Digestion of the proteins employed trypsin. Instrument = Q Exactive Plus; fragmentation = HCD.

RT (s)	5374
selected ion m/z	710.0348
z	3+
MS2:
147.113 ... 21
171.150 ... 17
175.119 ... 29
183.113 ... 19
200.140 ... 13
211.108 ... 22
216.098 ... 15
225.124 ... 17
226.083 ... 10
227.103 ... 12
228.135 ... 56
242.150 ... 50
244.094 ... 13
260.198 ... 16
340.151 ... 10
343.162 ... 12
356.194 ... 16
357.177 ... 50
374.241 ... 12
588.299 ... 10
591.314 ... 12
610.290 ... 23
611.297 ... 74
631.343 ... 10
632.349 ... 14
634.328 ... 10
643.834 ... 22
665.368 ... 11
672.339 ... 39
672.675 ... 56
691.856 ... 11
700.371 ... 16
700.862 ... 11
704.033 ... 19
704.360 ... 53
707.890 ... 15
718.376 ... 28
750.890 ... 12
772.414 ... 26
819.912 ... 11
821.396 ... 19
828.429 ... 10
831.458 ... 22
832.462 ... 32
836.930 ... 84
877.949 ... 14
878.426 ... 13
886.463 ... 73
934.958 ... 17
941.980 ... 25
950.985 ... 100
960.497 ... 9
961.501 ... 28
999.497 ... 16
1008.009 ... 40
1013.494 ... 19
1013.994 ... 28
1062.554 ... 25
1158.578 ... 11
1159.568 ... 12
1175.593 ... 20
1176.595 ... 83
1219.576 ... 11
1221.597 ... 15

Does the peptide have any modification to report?
No reportable modification.

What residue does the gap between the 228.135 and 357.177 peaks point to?
gap=129.042; residue=glutamate (E); residue mass=129.043

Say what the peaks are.
mz,ion
147.113,y1 +K
260.198,y2 +L
374.241,y3 +N
643.834,y11^2
707.890,y12^2 +K
772.414,y13^2 +E
836.930,y14^2 +E
886.463,y15^2 +V
591.314,y15^3
950.985,y16^2 +E
634.328,y16^3
1008.009,y17^2 +N
672.339,y17^3
228.135,b2 +LN
357.177,b3 +E
821.396,b14^2
934.958,b16^2 +IN
828.429,y14-NH3^2
941.980,y16-H2O^2
999.497,y17-NH3^2
211.108,b2-NH3
340.151,b3-NH3
200.140,a2
704.033,prec-H2O^3
704.360,prec-NH3^3
216.098,NE-CO internal
226.083,NE-H2O internal
244.094,NE internal
343.162,NEV internal
672.675,y17^3 isotope

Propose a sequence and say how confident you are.
- LNEVEEKERAEEQGINLK, probability 0.99
Likely interfering peptide: LQNTELSGELNAK (2+), giving b2 242.150, b3 356.194, y6 631.343, y7 718.376, y8 831.458, y9 960.497, y11 1175.593